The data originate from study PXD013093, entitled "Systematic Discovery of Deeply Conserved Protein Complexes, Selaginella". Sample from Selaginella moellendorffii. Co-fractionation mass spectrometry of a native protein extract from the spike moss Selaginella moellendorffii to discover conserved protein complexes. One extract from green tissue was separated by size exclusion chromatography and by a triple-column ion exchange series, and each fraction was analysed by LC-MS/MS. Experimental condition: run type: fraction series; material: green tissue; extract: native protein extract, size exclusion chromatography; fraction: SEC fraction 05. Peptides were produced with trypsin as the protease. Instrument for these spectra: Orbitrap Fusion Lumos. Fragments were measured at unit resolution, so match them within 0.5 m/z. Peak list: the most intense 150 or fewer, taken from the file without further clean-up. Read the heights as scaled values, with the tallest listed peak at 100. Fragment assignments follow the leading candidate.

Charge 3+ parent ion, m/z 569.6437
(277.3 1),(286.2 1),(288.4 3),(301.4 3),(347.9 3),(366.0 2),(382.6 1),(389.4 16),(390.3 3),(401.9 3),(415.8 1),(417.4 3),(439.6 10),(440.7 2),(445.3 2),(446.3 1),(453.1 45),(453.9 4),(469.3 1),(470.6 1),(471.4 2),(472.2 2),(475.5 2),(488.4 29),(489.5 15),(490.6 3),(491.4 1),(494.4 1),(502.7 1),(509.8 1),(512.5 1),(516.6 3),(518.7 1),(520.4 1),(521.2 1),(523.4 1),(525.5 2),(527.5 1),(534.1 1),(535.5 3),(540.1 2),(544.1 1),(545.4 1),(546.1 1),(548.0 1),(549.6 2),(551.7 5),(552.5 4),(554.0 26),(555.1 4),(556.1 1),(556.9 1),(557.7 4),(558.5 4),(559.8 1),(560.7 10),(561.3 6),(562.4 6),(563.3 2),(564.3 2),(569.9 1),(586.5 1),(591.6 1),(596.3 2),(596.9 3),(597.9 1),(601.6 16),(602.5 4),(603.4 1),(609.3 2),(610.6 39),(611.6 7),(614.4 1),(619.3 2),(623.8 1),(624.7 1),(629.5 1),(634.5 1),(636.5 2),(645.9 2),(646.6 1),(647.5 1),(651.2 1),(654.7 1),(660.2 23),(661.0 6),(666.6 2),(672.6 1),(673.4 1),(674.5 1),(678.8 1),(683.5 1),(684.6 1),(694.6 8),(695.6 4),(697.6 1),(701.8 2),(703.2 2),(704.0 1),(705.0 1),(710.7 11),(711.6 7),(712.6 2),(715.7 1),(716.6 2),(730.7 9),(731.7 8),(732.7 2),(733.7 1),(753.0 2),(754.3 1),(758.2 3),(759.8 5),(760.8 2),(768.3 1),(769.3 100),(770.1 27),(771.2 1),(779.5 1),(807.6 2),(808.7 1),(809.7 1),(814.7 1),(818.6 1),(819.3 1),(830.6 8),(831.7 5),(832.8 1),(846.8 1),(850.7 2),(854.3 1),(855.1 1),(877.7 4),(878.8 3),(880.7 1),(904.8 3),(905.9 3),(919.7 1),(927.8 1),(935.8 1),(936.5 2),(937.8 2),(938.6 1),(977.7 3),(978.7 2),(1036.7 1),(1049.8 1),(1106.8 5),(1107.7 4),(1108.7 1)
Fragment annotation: y13++ at 769.3 | b11++ at 610.6 | y4 at 488.4 | b10++ at 554.0 | b12++ at 660.2 | y5 at 601.6 | y3 at 389.4 | b13++ at 710.7 | y7++ at 439.6 | y6 at 730.7 | b8 at 830.6 | b10 at 1106.8 | b8 iso1 at 831.7 | y7 at 877.7 | y5 iso1 at 602.5 | b10 iso1 at 1107.7 | b9 at 977.7 | y3 iso1 at 390.3 | y2 at 288.4 | y7 iso1 at 878.8 | b9 iso1 at 978.7
Rank 1: AVDGKDPFFELVTLR
Certainty: almost certain, 99%
Close rivals: none in contention
PTMs: none | Chemical formula: C79H123N19O23 | Precursor mass error: +3.1 ppm | Matched intensity: 49% | Bond coverage: 7 of 14 | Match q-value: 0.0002 | Protein's organism: Selaginella moellendorffii | Stretches of unproven order: A1-V2, D3-F8, L14-R15